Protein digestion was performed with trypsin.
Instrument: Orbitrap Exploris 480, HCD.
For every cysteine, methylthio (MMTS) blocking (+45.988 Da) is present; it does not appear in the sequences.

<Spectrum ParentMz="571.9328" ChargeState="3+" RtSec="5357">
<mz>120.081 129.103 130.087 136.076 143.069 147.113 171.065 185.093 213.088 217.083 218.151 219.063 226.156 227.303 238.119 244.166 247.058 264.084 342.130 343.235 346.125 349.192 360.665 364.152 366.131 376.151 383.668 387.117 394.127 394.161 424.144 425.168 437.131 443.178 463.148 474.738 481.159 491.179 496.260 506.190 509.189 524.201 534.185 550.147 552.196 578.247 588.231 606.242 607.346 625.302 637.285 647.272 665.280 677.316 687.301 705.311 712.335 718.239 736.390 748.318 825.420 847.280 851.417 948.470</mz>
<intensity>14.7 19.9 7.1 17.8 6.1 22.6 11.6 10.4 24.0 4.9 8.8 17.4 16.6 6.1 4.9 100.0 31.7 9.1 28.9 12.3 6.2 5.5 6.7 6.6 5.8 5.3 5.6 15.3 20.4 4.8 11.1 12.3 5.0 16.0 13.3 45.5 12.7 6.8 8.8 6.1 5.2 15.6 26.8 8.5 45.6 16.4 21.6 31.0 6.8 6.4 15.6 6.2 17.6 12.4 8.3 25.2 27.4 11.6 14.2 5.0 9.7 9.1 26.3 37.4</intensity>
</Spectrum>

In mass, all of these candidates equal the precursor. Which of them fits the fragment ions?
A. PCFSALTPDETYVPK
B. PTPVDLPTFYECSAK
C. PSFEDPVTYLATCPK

(A)

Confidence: 99%
Interpreted peaks:
- immonium F, 120.08
- y(1)-H2O, 129.10
- y(1)-NH3, 130.09
- immonium Y, 136.08
- y(1), 147.11
- internal PD-CO, 185.09
- internal PD, 213.09
- a(2), 219.06
- y(2)-H2O, 226.16
- y(2), 244.17
- b(2), 247.06
- internal PDE, 342.13
- y(3), 343.24
- internal DET, 346.13
- a(3), 366.13
- internal ETY-H2O, 376.15
- b(3), 394.13
- internal ETY, 394.16
- internal TPDE, 443.18
- b(4)-H2O, 463.15
- y(8)++, 474.74
- b(4), 481.16
- internal DETY, 509.19
- a(5), 524.20
- b(5)-H2O, 534.19
- b(5), 552.20
- internal PDETY, 606.24
- y(5), 607.35
- a(6), 637.29
- b(6)-H2O, 647.27
- b(6), 665.28
- internal PDETYV, 705.31
- y(6), 736.39
- b(7)-H2O, 748.32
- y(7), 851.42
- y(8), 948.47